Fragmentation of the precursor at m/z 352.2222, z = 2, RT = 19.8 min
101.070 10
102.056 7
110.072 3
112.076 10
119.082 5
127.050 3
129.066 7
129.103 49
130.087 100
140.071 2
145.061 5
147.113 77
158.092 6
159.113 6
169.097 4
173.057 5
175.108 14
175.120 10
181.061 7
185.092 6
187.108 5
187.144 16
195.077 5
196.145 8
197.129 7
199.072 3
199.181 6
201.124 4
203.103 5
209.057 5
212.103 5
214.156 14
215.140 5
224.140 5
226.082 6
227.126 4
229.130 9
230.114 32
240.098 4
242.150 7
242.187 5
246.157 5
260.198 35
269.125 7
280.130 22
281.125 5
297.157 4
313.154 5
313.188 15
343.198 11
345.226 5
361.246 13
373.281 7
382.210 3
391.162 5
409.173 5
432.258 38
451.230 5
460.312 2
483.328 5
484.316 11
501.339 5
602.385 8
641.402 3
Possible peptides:
* TLGATIK (0.45)
* TIGATIK (0.45)
Precursor neutral mass: 702.430 Da
Annotation, taking the likeliest candidate:
147.11 y1+
260.20 y2+
361.25 y3+
602.39 y6+
215.14 b2+
343.20 b4+
129.10 y1-H2O+
130.09 y1-NH3+
242.19 y2-H2O+
197.13 b2-H2O+
187.14 a2+
212.10 int. GAT-H2O
230.11 int. GAT
242.15 int. LGA

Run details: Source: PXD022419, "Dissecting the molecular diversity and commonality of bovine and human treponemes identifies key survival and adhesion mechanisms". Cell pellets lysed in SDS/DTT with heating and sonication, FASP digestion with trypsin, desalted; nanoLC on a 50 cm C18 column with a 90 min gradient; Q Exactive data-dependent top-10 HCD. Experimental condition: material: cell pellet. Proteolysis: trypsin. For these measurements the instrument was Q Exactive.